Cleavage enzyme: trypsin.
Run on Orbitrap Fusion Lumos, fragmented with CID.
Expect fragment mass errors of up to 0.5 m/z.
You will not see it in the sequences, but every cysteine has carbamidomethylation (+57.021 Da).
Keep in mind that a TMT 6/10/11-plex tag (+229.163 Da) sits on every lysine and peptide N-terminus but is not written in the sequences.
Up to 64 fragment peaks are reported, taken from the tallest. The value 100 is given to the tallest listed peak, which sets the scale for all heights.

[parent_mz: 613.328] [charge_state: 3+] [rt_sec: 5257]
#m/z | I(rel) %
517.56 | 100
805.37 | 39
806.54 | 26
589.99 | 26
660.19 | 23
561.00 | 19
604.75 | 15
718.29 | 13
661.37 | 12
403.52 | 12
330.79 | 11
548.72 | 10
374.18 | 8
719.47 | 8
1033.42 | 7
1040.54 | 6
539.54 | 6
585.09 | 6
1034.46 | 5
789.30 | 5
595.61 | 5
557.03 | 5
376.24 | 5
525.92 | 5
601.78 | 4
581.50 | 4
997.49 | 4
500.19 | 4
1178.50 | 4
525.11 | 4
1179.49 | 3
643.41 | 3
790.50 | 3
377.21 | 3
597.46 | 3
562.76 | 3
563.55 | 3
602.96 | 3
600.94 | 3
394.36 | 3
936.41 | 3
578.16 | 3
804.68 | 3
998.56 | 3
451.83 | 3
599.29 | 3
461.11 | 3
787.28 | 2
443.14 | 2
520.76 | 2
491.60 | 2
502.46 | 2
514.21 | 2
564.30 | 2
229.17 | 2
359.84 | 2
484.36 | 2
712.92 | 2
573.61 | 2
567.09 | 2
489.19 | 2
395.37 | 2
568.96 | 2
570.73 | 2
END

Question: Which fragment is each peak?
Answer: {"y5": 660.19, "y5(2+)": 330.79, "y6": 789.30, "y7": 936.41, "y8": 1033.42, "y8(2+)": 517.56, "y9(2+)": 561.00, "b4": 718.29, "b5": 805.37, "b6(2+)": 451.83, "b8": 1178.50, "b8(2+)": 589.99, "y5+i": 661.37, "b4+i": 719.47, "y6+i": 790.50, "b5+i": 806.54, "y8+i": 1034.46, "b8+i": 1179.49}

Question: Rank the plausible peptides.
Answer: LFEVSPFEPWTTR
Match confidence: very strong, 99%

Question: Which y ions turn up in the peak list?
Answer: y5, y6, y7, y8 and y9.

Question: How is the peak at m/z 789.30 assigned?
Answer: m/z 789.30 is due to y6, that is, the last 6 residues (EPWTTR), charge 1+.

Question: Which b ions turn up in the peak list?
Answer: b4, b5, b6 and b8.